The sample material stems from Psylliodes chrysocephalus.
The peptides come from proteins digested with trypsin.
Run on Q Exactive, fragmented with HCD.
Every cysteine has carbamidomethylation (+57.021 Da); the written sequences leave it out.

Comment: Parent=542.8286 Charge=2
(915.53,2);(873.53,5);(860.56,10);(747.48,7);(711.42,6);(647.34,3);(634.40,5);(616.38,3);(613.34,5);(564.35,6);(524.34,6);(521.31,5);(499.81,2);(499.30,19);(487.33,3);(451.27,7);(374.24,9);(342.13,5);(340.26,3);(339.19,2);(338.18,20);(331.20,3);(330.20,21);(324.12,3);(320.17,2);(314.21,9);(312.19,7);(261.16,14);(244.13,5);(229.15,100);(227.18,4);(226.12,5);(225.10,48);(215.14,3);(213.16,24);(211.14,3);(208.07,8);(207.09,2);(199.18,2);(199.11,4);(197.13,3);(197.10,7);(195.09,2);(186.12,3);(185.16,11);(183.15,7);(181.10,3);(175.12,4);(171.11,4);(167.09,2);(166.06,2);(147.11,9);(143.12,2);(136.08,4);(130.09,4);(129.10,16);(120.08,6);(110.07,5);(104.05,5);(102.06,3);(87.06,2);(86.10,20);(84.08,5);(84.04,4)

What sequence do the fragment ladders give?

Precursor at m/z 542.8286 and 2+, hence neutral mass 1083.643 Da.

y ions, from the C-terminus, starting at water plus a proton (19.018):
y1 147.11: +128.09 = K
y2 261.16: +114.05 = N
y3 374.24: +113.08 = L/I
y4 521.31: +147.07 = F
y5 634.40: +113.09 = L/I
y6 747.48: +113.08 = L/I
y7 860.56: +113.08 = L/I
Last y -> MH+ (whole peptide): 224.09 = a gap that may be H + S (this step gives no order)

The b series goes from the N-terminus, and its starting value is a proton (1.007):
b2 225.10: +224.09 = a gap that may be H + S (this step gives no order)
b3 338.18: +113.08 = L/I
b4 451.27: +113.09 = L/I
b5 564.35: +113.08 = L/I
b6 711.42: +147.07 = F
From the final b ion to the whole peptide (MH+ minus water): 355.22 = residues left unassigned

Sequence with mass gaps: [224.09]LLLFLNK. L = Leu or Ile.

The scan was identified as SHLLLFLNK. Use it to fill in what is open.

The gap of 224.09 is SH, calculated 224.091.
Its calculated mass is 1083.644 Da, and the precursor gives 1083.643.

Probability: 0.99
Assignments: 225.10 = b2+, 338.18 = b3+, 86.10 = imm L/I, 129.10 = y1-H2O+, 261.16 = y2+, 860.56 = y7+, 374.24 = y3+, 147.11 = y1+, 747.48 = y6+, 197.10 = a2+, 451.27 = b4+, 564.35 = b5+, 120.08 = imm F, 711.42 = b6+, 110.07 = imm H, 84.08 = imm K-NH3, 244.13 = y2-NH3+, 521.31 = y4+, 634.40 = y5+, 130.09 = y1-NH3+, 340.26 = LLL internal, 487.33 = LLLF internal, 320.17 = b3-H2O+, 207.09 = b2-H2O+, 87.06 = imm N